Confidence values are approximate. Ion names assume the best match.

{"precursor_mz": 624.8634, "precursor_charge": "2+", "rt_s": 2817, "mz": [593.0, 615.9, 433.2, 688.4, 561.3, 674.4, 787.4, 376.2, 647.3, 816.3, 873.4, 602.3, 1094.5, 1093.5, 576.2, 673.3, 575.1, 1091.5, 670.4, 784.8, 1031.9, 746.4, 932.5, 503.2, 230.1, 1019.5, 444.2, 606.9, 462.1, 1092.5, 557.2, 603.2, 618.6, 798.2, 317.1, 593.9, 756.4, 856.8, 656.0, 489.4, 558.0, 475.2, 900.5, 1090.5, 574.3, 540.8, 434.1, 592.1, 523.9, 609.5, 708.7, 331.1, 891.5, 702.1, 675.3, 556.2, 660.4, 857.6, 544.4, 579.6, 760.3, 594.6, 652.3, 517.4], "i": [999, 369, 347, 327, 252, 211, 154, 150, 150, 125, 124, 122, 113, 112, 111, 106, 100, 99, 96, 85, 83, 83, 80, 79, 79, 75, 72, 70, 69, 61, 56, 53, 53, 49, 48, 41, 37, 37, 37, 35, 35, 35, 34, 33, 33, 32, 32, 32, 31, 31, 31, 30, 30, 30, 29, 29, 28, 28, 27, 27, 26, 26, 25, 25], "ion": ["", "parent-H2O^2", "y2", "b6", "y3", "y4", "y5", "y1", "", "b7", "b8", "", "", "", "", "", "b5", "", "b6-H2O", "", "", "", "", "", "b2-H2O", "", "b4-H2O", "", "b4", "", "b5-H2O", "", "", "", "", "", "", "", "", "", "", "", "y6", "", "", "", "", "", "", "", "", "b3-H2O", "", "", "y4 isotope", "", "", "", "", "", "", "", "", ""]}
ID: C[Carbamidomethyl]STILLQGK[TMT6plex] - 0.99
Formula: C51[13C]4H98N13[15N]O16S
Error: +1.0 ppm
Intensity explained: 43%
Source protein: Sodium/potassium-transporting ATPase subunit alpha-3 (ATP1A3, P13637)
Protein positions: 508-516
Neutral mass: 1247.712 Da
Residues whose order the peaks leave open: C1-T3

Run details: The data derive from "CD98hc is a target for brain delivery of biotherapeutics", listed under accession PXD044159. The sample under study is from Homo sapiens. Peptides were produced with trypsin as the protease. The instrument in this experiment was Orbitrap Fusion; ions were fragmented by CID. Fragment m/z values are accurate only to about 0.5.